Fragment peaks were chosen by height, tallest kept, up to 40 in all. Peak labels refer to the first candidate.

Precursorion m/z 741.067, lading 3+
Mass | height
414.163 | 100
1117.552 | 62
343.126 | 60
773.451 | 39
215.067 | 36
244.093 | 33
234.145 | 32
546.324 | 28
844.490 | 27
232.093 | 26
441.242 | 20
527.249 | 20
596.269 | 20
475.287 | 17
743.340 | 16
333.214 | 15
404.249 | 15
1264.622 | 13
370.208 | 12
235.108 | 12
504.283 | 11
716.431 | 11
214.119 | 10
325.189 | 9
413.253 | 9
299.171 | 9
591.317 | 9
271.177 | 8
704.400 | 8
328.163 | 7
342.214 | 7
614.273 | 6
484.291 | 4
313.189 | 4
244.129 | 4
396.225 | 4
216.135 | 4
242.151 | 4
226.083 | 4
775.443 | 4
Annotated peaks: 234.145 (y2); 333.214 (y3); 404.249 (y4); 475.287 (y5); 546.324 (y6); 716.431 (y8); 773.451 (y9); 844.490 (y10); 215.067 (b2); 343.126 (b3); 414.163 (b4); 527.249 (b5); 614.273 (b6); 1117.552 (b10); 1264.622 (b11); 216.135 (y2-H2O); 596.269 (b6-H2O); 743.340 (b7-H2O); 214.119 (int(AAA)); 235.108 (int(SF)); 242.151 (int(LAG)); 244.093 (int(DQ)); 244.129 (int(KD)); 299.171 (int(LAGG)); 313.189 (int(QAL)); 504.283 (int(FLKD))
First choice: [Acetyl]-GDQALSFLKDFLAGGIAAAVSK, 99%
Share of listed intensity explained: 82%
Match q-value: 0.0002
Neutral mass: 2220.179 Da
Order not fixed by the main ion series: G1-D2, F7-D10, G15-I16, S21-K22

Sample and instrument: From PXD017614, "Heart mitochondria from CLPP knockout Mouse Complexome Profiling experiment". Biological source: Mus musculus. Experimental condition: material: heart mitochondria; extract: digitonin, BN-PAGE gel slices. The digest was prepared with trypsin. The instrument in this experiment was Q Exactive. Fragment peaks have been charge-reduced to 1+ wherever their charge could be determined.